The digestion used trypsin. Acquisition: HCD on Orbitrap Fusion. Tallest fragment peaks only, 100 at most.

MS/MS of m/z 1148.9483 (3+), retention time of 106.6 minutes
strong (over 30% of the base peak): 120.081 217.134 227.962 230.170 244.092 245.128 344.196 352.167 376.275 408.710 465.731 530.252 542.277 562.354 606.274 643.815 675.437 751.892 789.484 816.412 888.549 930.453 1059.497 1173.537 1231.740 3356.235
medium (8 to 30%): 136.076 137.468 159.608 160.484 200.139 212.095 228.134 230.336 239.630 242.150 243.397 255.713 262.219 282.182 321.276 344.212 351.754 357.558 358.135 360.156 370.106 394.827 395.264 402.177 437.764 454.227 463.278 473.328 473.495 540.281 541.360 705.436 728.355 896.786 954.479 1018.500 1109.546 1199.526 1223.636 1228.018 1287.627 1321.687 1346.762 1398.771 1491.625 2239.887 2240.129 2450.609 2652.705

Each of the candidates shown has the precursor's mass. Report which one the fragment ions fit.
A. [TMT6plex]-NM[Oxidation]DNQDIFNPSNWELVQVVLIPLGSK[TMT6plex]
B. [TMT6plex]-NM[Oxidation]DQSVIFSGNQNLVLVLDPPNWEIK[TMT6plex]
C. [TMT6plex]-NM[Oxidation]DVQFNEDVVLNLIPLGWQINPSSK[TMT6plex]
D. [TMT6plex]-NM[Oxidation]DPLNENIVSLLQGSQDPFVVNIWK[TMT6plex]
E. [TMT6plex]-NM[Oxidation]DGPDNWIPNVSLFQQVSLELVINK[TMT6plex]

Answer: D

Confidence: 0.99
Peak assignments: 120.081 [immonium F], 230.170 [tag ion], 344.196 [internal PFV], 344.212 [b1], 358.135 [internal NEN], 360.156 [internal DPF], 376.275 [y1], 454.227 [internal PLNE], 542.277 [b3-CH4SO], 562.354 [y2], 606.274 [b3], 675.437 [y3], 789.484 [y4], 816.412 [b5], 888.549 [y5], 930.453 [b6], 1059.497 [b7], 1109.546 [b8-CH4SO], 1173.537 [b8], 1231.740 [y8], 1321.687 [b10-CH4SO], 1346.762 [y9]